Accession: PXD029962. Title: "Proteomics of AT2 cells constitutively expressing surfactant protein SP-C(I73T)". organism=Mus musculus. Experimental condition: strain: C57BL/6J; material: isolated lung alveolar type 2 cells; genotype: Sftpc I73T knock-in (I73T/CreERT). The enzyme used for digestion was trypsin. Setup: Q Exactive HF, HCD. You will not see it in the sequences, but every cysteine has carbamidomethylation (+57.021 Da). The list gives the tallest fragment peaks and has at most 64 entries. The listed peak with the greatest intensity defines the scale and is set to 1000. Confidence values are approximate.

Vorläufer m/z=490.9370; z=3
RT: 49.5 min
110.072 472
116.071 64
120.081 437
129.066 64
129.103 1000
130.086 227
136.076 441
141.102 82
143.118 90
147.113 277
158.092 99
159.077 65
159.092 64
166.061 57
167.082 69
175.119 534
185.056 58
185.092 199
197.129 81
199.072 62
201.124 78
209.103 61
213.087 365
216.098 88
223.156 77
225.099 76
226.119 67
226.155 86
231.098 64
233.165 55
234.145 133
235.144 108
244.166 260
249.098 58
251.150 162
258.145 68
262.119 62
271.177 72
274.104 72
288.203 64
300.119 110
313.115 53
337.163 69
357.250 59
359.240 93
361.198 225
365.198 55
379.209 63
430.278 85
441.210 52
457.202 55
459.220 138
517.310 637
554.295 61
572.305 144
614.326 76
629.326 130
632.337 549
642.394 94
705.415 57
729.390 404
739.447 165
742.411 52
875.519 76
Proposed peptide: GIKGESGLPDSAALR [0.99]
Precursor mass error: +3.6 ppm; Matched intensity: 35%; Bonds covered: 9 of 14; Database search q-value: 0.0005; Protein match: Pulmonary surfactant-associated protein D (Sftpd, P50404); Protein positions: 213-227; Observed mass: 1469.789 Da; Order not fixed by the main ion series: G1-S6
Ions assigned:
175.12  y1+
288.20  y2+
359.24  y3+
430.28  y4+
517.31  y5+
632.34  y6+
729.39  y7+
365.20  y7++
572.31  b6+
629.33  b7+
742.41  b8+
158.09  y1-NH3+
271.18  y2-NH3+
614.33  y6-H2O+
141.10  b3-H2O++
554.30  b6-H2O+
143.12  a2+
258.15  int. SGL
274.10  int. GES
300.12  int. PDS